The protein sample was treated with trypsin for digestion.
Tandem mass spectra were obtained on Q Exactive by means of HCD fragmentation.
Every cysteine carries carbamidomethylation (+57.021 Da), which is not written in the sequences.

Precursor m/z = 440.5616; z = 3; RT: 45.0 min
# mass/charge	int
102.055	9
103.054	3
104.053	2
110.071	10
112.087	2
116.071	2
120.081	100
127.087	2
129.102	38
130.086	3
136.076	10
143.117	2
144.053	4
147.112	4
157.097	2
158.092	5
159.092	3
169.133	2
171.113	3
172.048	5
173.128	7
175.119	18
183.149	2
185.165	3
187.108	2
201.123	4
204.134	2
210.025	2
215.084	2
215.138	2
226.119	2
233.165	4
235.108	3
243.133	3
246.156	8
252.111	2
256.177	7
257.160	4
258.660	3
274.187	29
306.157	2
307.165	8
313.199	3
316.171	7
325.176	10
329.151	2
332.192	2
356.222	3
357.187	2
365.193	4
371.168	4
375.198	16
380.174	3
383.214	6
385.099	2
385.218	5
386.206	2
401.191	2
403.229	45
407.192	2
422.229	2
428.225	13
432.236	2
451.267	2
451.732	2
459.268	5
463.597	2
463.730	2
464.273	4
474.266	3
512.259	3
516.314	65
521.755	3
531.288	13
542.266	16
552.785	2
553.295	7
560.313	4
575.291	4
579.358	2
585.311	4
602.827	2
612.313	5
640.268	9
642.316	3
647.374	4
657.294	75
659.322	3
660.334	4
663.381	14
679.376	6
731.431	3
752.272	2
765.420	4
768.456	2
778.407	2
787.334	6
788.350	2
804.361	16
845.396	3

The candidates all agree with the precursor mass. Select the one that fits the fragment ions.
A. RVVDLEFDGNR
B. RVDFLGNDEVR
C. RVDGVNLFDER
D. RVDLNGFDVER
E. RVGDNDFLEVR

Answer: E

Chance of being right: 99%
Fragment ions:
175.119 y1
274.187 y2
403.229 y3
516.314 y4
258.660 y4^2+
663.381 y5
332.192 y5^2+
778.407 y6
256.177 b2
313.199 b3
428.225 b4
542.266 b5
657.294 b6
329.151 b6^2+
804.361 b7
158.092 y1-NH3
257.160 y2-NH3
385.218 y3-H2O
386.206 y3-NH3
120.081 b2-NH3^2+
640.268 b6-NH3
787.334 b7-NH3
660.334 prec^2+
129.102 int. VG-CO
157.097 int. VG
215.138 int. LE-CO
243.133 int. LE
102.055 imm. E
112.087 imm. R-NH3